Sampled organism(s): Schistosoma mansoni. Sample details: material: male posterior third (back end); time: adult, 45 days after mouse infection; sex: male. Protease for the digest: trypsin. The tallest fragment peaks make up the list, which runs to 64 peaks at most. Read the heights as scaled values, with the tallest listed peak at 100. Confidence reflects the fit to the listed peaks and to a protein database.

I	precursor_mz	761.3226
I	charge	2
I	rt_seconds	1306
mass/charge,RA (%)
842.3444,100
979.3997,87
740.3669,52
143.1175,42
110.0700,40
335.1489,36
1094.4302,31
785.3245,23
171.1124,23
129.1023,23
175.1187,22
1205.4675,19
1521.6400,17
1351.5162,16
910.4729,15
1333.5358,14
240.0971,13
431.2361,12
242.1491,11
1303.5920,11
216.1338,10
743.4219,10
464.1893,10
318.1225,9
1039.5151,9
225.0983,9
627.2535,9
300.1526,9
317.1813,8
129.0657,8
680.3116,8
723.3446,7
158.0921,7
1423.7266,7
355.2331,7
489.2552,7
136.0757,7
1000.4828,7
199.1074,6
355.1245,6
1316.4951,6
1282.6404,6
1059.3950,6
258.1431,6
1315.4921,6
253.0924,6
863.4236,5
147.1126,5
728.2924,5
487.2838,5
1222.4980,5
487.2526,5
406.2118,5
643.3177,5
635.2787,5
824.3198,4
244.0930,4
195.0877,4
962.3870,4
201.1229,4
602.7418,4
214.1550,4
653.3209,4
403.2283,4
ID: GIEQDHGGTYEC(cam)R 0.99
Mods: carbamidomethylation on C12 | Theoretical neutral mass: 1520.6314 Da | Precursor error: -0.5 ppm | Bonds covered: 11 of 12
Matched peaks:
110.0700  imm(H)
136.0757  imm(Y)
143.1175  a2
158.0921  y1-NH3
171.1124  b2
175.1187  y1
195.0877  internal HG
225.0983  internal DH-CO
244.0930  internal QD
253.0924  internal DH
300.1526  b3
318.1225  y2-NH3
335.1489  y2
464.1893  y3
602.7418  y10-H2O 2+
627.2535  y4
728.2924  y5
785.3245  y6
824.3198  y7-H2O
842.3444  y7
962.3870  y8-NH3
979.3997  y8
1094.4302  y9
1205.4675  y10-NH3
1222.4980  y10
1333.5358  y11-H2O
1351.5162  y11
1521.6400  precursor